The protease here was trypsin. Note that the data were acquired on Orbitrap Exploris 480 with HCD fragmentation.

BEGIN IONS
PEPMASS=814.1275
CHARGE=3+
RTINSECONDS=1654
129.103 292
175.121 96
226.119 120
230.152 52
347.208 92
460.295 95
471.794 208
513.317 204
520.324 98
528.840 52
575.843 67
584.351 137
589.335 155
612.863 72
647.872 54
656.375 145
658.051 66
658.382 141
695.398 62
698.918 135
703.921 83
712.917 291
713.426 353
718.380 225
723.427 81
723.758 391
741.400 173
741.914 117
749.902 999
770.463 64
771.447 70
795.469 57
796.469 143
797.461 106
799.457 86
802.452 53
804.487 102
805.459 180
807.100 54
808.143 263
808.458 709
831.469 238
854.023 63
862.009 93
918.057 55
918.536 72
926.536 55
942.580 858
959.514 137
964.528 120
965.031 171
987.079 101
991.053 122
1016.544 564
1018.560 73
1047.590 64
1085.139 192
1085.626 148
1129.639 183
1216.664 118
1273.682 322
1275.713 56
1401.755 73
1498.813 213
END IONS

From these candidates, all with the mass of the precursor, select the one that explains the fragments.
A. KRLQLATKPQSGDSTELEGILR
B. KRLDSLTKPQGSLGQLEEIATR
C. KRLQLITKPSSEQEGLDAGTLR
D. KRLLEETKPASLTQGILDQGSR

Final answer: B, KRLDSLTKPQGSLGQLEEIATR.

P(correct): 0.99
Peak identities: 175.121: y1 | 226.119: PQ internal | 230.152: TK internal | 347.208: y3 | 460.295: y4 | 471.794: b8^2 | 513.317: b4 | 520.324: b9^2 | 575.843: b10-17^2 | 584.351: b10^2 | 589.335: y5 | 612.863: b11^2 | 647.872: b12-17^2 | 656.375: b12^2 | 703.921: b13-18^2 | 712.917: b13^2 | 713.426: b6 | 718.380: y6 | 741.400: y14-17^2 | 749.902: y14^2 | 796.469: b7-18 | 797.461: b7-17 | 805.459: b15^2 | 808.458: precursor-17^3 | 831.469: y7 | 862.009: b16^2 | 926.536: b17^2 | 942.580: b8 | 959.514: y8 | 964.528: y18^2 | 965.031: y18^2 isotope | 991.053: b18^2 | 1016.544: y9 | 1047.590: b19^2 | 1129.639: y10 | 1216.664: y11 | 1273.682: y12 | 1401.755: y13 | 1498.813: y14